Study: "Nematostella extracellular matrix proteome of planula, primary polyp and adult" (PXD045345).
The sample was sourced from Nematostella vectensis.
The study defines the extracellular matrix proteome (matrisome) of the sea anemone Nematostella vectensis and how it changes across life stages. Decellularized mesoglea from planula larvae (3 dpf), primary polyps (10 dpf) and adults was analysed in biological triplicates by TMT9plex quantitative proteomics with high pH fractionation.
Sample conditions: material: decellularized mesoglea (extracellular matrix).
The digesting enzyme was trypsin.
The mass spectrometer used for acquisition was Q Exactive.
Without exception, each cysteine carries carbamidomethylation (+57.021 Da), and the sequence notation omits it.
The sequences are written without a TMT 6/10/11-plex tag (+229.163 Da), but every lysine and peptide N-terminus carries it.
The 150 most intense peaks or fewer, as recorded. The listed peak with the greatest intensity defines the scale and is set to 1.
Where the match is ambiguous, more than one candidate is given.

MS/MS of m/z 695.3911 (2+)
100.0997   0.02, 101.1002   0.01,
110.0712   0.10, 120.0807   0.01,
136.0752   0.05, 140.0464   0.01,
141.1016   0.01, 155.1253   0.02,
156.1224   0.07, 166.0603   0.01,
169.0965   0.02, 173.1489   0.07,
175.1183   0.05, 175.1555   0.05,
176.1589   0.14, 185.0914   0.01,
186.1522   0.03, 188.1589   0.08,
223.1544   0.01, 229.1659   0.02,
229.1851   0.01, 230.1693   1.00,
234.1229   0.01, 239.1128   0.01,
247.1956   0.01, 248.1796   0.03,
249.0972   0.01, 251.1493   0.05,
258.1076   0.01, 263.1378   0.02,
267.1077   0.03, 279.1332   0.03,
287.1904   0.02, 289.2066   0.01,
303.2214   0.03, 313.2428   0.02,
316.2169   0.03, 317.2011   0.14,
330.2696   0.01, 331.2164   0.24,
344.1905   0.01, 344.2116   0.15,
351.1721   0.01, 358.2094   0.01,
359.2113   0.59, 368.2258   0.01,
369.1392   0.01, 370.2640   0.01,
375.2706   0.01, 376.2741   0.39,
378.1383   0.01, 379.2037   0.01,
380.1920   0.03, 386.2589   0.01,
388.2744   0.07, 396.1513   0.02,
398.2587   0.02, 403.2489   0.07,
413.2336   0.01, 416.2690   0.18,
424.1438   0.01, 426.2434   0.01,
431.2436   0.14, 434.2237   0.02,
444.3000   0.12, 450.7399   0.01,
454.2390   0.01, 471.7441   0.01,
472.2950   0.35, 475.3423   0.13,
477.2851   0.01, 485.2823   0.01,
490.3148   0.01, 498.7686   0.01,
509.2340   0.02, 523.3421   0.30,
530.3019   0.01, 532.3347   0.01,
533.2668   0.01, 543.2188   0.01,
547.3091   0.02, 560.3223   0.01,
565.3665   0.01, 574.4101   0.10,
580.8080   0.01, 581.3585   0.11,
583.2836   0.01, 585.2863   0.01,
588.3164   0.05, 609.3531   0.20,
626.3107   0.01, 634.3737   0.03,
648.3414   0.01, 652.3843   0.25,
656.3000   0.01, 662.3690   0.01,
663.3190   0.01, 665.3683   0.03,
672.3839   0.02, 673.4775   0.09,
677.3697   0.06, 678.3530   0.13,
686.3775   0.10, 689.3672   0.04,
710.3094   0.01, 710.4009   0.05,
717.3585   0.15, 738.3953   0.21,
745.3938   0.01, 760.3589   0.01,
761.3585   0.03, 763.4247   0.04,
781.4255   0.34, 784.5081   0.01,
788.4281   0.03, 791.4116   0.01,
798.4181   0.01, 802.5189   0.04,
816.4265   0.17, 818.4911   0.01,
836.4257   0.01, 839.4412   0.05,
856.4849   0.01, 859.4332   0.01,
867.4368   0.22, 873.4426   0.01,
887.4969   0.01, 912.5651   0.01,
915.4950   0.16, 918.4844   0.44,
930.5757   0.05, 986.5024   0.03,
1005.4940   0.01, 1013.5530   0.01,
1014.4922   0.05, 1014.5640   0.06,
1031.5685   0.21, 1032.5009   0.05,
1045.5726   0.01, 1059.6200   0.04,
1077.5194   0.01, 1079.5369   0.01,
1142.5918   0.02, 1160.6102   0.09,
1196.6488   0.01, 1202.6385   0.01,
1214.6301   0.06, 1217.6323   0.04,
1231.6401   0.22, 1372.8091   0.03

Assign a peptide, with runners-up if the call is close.
ELHEEFK (99%)

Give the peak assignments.
y1: 376.2741
y2: 523.3421
y3: 652.3843
y4: 781.4255
y5: 918.4844
y6: 1031.5685
b1: 359.2113
b2: 472.2950
b3: 609.3531
b4: 738.3953
b5: 867.4368
b5 2+: 434.2237
y3-H2O: 634.3737
y5-H2O 2+: 450.7399
y6-H2O: 1013.5530
a1: 331.2164
a2: 444.3000
a3: 581.3585
a4: 710.4009
a5: 839.4412
p-H2O 2+: 686.3775
LH-CO internal: 223.1544
HE-CO internal: 239.1128
HE-H2O internal: 249.0972
LH internal: 251.1493
HE internal: 267.1077
HEE-H2O internal: 378.1383
LHE internal: 380.1920
HEE internal: 396.1513
LHEE internal: 509.2340
HEEF internal: 543.2188
imm H: 110.0712
imm F: 120.0807
intact tag: 230.1693

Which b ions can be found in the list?
b1, b2, b3, b4 and b5.

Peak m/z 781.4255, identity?
The ion y4 gives the peak at m/z 781.4255; it corresponds to the last 4 residues (EEFK), charge 1+.

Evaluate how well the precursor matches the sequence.
-2.1 ppm, based on a calculated m/z of 695.3926.